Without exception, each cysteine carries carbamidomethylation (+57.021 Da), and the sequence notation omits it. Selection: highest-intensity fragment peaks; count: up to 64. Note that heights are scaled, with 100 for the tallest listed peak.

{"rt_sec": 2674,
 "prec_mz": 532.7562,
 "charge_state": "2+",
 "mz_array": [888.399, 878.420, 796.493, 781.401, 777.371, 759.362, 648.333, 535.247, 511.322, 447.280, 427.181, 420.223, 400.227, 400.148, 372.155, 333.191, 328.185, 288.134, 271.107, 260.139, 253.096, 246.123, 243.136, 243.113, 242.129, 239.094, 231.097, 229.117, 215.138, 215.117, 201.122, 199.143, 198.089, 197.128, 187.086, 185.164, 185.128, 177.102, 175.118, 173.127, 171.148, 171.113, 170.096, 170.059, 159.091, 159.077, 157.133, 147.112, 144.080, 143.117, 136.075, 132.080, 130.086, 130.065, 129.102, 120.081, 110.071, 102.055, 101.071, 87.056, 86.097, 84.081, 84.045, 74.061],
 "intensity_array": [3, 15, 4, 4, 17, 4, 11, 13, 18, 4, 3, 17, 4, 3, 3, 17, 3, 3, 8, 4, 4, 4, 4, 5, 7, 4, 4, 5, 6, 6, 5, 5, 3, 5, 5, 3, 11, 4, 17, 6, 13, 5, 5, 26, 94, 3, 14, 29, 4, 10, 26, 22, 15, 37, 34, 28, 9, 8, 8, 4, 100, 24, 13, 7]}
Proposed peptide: WTEIDSWK, 99%
Formula: C50H69N11O15; Calculated mass: 1063.4975 Da; Mass error: +0.4 ppm; Intensity explained: 54%; Protein: Uncharacterized protein (PTTT1_LOCUS45619, A0A8J9SH78); Neutral mass: 1063.498 Da; Order taken from the database: none
Assigned peaks: Imm-L/I (86.097), Imm-W (159.091), y(1)-H2O (129.102), y(1) (147.112), Imm-K-NH3 (84.081), y(3) (420.223), y(2) (333.191), y(6) (777.371), y(1)-NH3 (130.086), y(7) (878.420), y(4) (535.247), Imm-E-H2O (84.045), y(5) (648.333), Imm-E (102.055), Imm-T (74.061), internal ID-CO (201.122), internal ID (229.117), a(2) (260.139), internal TE (231.097), y(6)-H2O (759.362), b(2) (288.134)

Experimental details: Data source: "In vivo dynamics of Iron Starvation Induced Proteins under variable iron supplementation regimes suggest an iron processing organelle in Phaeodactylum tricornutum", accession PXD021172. The sample under study is from Phaeodactylum tricornutum. Sample conditions: material: cells. Cleaved with trypsin. The instrument was Q Exactive Plus.